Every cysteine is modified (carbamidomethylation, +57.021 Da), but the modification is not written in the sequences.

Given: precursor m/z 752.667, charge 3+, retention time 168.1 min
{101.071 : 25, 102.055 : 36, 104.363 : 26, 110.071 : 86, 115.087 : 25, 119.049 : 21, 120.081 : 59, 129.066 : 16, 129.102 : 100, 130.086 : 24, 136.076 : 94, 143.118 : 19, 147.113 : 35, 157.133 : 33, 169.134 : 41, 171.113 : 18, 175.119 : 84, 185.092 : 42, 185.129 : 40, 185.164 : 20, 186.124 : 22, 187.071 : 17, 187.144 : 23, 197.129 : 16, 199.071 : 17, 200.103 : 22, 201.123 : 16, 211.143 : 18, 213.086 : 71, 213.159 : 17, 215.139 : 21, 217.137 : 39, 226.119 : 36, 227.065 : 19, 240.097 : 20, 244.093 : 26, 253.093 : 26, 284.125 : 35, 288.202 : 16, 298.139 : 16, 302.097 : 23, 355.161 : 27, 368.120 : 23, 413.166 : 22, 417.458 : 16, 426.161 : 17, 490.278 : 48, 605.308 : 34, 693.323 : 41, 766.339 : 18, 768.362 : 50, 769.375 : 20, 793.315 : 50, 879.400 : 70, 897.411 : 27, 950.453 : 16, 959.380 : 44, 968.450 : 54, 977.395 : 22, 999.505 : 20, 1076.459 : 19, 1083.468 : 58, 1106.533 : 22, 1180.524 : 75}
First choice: YYVHDDPSVPDAEYDALMR
How sure: confident
Mods: none | Chemical formula: C100H142N24O34S | Monoisotopic mass: 2254.9841 Da | Source protein: DNA ligase (ligA, Q7WCJ7) | Species: Bordetella bronchiseptica | Precursor neutral mass: 2254.979 Da | Order not shown by the fragments: Y1-D6, P7-S8, A16-M18
Explained peaks:
102.055	imm(E)
110.071	imm(H)
136.076	imm(Y)
175.119	y_1
284.125	PDA internal
368.120	HDD internal
413.166	PDAE internal
490.278	y_4
605.308	y_5
768.362	y_6
793.315	b_6
879.400	y_7-18
897.411	y_7
950.453	y_8-18
959.380	b_8-18
968.450	y_8
977.395	b_8
1076.459	b_9
1083.468	y_9
1180.524	y_10

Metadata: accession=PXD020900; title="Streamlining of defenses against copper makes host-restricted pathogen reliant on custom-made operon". This sample is of Bordetella bronchiseptica origin. Sample details: material: cells; medium: Stainer-Scholte medium. Digestion enzyme: trypsin. Measured on Q Exactive.